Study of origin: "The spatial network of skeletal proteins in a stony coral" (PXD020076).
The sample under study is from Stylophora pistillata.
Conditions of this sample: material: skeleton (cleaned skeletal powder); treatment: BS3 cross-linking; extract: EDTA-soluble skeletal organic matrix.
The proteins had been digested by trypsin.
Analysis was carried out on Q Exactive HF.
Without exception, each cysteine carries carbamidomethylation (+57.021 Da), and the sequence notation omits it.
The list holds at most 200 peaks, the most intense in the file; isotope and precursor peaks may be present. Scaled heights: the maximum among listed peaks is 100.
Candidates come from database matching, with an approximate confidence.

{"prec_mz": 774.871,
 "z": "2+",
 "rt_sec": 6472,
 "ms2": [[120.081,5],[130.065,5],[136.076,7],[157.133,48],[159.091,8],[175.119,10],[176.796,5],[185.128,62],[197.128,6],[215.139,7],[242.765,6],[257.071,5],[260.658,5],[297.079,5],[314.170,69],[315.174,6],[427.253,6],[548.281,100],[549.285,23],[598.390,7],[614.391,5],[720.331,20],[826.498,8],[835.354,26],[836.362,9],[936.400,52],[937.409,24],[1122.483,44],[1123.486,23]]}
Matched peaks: 175.119 y(1)+ +R, 548.281 y(4)+ +PFE, 720.331 y(6)+ +GD, 835.354 y(7)+ +N(deam), 936.400 y(8)+ +T, 1122.483 y(9)+ +W, 185.128 b(2)+ +AL, 314.170 b(3)+ +E, 427.253 b(4)+ +I, 157.133 a(2)+, 120.081 immonium F, 159.091 immonium W, 315.174 b(3)+ 13C, 549.285 y(4)+ 13C, 836.362 y(7)+ 13C, 937.409 y(8)+ 13C, 1123.486 y(9)+ 13C
Peptide call: ALEIWTN(deam)GDPFER
Certainty: secure, 99%
Mods: deamidation on N7
Chemical formula: C70H101N17O23
Monoisotopic mass: 1547.7256 Da
Matched intensity: 88%
Backbone bonds with an ion: 8 of 12
Organism: Stylophora pistillata
Neutral mass: 1547.727 Da
Stretches of unproven order: A1-L2, G8-D9, P10-E12